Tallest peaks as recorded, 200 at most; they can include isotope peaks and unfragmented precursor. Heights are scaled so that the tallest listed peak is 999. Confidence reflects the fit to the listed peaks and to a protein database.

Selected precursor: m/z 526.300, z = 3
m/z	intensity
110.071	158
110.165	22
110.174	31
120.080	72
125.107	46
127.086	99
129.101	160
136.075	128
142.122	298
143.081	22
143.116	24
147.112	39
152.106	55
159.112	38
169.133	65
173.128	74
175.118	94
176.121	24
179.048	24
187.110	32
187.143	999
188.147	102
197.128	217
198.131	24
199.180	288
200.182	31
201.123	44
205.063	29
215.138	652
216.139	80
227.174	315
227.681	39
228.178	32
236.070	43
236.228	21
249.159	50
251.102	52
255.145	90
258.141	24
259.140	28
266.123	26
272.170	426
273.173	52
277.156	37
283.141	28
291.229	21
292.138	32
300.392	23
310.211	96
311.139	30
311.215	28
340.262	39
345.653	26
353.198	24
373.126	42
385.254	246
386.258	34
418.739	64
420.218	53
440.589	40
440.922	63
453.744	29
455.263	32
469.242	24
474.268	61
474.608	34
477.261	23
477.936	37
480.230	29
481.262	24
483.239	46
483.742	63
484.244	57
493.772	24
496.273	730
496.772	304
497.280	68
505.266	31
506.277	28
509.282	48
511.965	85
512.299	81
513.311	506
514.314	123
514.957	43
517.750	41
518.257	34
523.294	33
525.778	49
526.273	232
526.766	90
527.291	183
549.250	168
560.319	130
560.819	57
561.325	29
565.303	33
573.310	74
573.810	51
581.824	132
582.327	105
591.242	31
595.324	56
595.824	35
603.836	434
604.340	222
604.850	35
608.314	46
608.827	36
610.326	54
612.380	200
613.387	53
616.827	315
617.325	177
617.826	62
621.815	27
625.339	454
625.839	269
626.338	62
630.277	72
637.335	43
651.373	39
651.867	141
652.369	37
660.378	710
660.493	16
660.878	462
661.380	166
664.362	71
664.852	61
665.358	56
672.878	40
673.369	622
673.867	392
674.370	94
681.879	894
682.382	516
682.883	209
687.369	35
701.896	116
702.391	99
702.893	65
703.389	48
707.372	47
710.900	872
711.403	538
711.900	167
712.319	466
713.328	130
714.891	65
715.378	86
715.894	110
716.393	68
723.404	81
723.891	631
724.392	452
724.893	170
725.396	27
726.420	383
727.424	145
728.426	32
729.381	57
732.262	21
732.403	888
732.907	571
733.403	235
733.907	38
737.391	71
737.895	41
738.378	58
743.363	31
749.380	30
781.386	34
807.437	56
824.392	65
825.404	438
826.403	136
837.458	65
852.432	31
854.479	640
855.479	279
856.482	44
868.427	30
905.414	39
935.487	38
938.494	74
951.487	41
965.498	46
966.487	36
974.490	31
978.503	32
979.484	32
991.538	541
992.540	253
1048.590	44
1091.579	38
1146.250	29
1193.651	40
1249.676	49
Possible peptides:
1) ITLSK[Carbamyl]HQNVQLPR - highly likely
Calculated monoisotopic mass: 1575.8845 Da | Intensity explained: 58% | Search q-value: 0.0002 | Neutral mass: 1575.878 Da | Order taken from the database: none
Explained peaks: 187.14 (a2), 681.88 (y11^2+), 732.40 (y12^2+), 496.27 (y8^2+), 215.14 (b2), 854.48 (y7), 723.89 (y12-17^2+), 673.37 (y11-17^2+), 732.91 (y12^2+ M+1), 991.54 (y8), 682.38 (y11^2+ M+1), 513.31 (y4), 625.34 (y10^2+), 724.39 (y12-17^2+ M+1), 272.17 (y2), 673.87 (y11-17^2+ M+1), 726.42 (y6), 616.83 (y10-17^2+), 496.77 (y8^2+ M+1), 855.48 (y7 M+1), 625.84 (y10^2+ M+1), 992.54 (y8 M+1), 385.25 (y3), 733.40 (y12^2+ M+2), 197.13 (b2-18), 682.88 (y11^2+ M+2), 612.38 (y5), 617.33 (y10-17^2+ M+1), 724.89 (y12-17^2+ M+2), 110.07 (immonium H), 727.42 (y6 M+1), 581.82 (y9^2+), 514.31 (y4 M+1), 701.90 (b12^2+), 582.33 (y9^2+ M+1), 188.15 (a2 M+1), 702.39 (b12^2+ M+1), 310.21 (b3-18), 175.12 (y1), 674.37 (y11-17^2+ M+2), 255.15 (y2-17), 723.40 (b6), 216.14 (b2 M+1), 573.31 (y9-17^2+), 173.13 (int LS-28), 837.46 (y7-17), 702.89 (b12^2+ M+2), 626.34 (y10^2+ M+2), 617.83 (y10-17^2+ M+2), 613.39 (y5 M+1), 273.17 (y2 M+1), 573.81 (y9-17^2+ M+1), 1249.68 (y10), 509.28 (int LSK[Carbamyl]H), 703.39 (b12^2+ M+3), 856.48 (y7 M+2), 201.12 (int LS), 672.88 (y11-18^2+), 733.91 (y12^2+ M+3), 386.26 (y3 M+1), 728.43 (y6 M+2), 311.22 (b3-18 M+1), 259.14 (int SK[Carbamyl]), 725.40 (y12-17^2+ M+3), 266.12 (int HQ), 198.13 (b2-18 M+1), 176.12 (y1 M+1)

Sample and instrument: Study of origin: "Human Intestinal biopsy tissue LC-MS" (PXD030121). This sample is of Homo sapiens origin. Experimental condition: material: colon biopsy tissue; clinical group: severe ulcerative colitis; treatment: none (no infliximab history). Enzyme used for proteolysis: trypsin. Mass spectrometer Orbitrap Exploris 480, fragmentation HCD.